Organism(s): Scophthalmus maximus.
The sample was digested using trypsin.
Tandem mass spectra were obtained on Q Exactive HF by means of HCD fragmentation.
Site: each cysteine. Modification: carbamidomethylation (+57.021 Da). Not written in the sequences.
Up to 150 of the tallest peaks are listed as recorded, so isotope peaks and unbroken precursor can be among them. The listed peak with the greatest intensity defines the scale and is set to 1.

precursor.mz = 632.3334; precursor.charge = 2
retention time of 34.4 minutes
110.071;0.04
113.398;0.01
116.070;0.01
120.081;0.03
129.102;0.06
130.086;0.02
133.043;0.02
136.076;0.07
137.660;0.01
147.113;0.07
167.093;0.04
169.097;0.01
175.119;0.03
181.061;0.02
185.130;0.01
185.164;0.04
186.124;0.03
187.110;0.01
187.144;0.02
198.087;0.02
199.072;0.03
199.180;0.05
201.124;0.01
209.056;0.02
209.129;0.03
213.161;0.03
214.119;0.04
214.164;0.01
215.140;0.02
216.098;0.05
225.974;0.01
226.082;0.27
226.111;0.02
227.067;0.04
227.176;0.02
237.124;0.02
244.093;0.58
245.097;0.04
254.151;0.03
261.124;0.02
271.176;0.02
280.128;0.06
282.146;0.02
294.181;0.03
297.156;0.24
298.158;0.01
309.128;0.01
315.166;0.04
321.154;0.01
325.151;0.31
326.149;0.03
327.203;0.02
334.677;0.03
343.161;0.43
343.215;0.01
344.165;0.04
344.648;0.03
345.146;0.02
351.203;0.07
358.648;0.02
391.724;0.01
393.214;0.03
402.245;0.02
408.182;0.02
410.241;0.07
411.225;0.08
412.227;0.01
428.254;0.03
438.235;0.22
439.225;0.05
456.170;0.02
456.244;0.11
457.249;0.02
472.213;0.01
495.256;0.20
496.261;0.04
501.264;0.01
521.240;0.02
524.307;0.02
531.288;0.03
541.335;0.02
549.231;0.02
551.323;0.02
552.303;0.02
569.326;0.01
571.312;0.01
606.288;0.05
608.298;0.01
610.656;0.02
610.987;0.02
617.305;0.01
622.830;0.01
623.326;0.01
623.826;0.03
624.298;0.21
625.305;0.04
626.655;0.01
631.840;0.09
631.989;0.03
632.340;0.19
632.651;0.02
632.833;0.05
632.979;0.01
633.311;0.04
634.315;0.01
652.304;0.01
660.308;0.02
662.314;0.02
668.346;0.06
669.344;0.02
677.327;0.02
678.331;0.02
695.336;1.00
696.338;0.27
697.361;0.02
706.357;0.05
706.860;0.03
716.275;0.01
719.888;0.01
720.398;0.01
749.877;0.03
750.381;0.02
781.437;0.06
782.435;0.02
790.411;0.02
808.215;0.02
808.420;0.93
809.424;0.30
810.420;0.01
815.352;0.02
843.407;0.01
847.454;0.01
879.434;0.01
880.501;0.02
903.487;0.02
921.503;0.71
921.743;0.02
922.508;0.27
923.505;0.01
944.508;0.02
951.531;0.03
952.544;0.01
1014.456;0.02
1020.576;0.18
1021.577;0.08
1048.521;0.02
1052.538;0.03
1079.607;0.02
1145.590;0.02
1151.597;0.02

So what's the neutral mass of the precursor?
1262.652 Da = 2 × (m/z − 1.00728).

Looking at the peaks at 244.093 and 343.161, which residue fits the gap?
The interval measures 99.068 and matches valine (V), residue mass 99.068.

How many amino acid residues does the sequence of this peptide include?
12 residues long.

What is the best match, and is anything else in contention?
1) ENVLIAEGSGFK (prob. 99%)

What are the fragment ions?
120.081: Imm-F
129.102: y1-H2O
130.086: y1-NH3
147.113: y1
185.130: int. IA
185.164: int. VL-CO
186.124: int. NV-CO
199.180: int. LI-CO
213.161: int. VL
214.119: int. NV
214.164: int. VL M+1
216.098: a2
226.082: b2-H2O
227.067: b2-NH3
227.176: int. LI
244.093: b2
245.097: b2 M+1
294.181: y2
315.166: a3
325.151: b3-H2O
327.203: int. NVL
343.161: b3
344.165: b3 M+1
351.203: y3
428.254: a4
438.235: y4
456.244: b4
457.249: b4 M+1
495.256: y5
496.261: y5 M+1
541.335: a5
551.323: b5-H2O
552.303: b5-NH3
569.326: b5
606.288: y6-H2O
623.326: p-H2O(2+)
624.298: y6
625.305: y6 M+1
677.327: y7-H2O
678.331: y7-H2O M+1
695.336: y7
696.338: y7 M+1
790.411: y8-H2O
808.420: y8
809.424: y8 M+1
810.420: y8 M+2
903.487: y9-H2O
921.503: y9
922.508: y9 M+1
923.505: y9 M+2
1020.576: y10
1021.577: y10 M+1

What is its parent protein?
40S ribosomal protein S8 (F2P81_000277, A0A6A4TTW3), residues 393 to 404 (shared; other genes: 2).

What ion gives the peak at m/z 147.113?
The peak at m/z 147.113 comes from y1, that is, the last residue (K), charge 1+.

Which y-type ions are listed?
y1, y2, y3, y4, y5, y6, y7, y8, y9 and y10.

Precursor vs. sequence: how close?
The theoretical value, m/z 632.3326, yields a relative error of +1.2 ppm.